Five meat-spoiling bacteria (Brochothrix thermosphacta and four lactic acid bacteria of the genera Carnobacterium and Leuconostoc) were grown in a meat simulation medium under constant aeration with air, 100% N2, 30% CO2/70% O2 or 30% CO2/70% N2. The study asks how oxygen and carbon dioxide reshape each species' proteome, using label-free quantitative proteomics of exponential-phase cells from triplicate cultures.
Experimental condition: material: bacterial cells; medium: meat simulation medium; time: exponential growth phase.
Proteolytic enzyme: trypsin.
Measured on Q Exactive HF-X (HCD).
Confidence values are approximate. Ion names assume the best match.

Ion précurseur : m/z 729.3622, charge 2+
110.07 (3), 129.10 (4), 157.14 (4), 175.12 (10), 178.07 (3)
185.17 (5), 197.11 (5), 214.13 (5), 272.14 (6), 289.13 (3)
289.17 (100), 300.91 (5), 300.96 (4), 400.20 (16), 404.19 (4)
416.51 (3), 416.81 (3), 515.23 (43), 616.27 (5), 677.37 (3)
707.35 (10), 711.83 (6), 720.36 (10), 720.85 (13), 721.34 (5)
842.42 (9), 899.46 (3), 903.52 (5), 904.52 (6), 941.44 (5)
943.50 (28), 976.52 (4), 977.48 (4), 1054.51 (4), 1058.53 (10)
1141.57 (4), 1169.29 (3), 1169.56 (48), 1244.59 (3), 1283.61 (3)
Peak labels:
- 289.17: y2
- 1169.56: b11
- 515.23: b5
- 943.50: y8
- 400.20: b4
- 720.85: precursor-NH3++
- 720.36: precursor-H2O++
- 1058.53: y9
- 175.12: y1
- 272.14: y2-NH3
- 197.11: b2-NH3
- 616.27: b6
- 941.44: b9
- 214.13: b2
- 404.19: y3
- 1054.51: b10
- 1244.59: y11
- 1283.61: b12
Match: GRADDTPEVIDNR
Estimated confidence: high, 99%
Also possible: none
Mods: none | Molecular formula: C58H96N20O24 | Monoisotopic mass: 1456.6906 Da | Mass error: +13.2 ppm | Intensity explained: 76% | Bonds covered: 8 of 12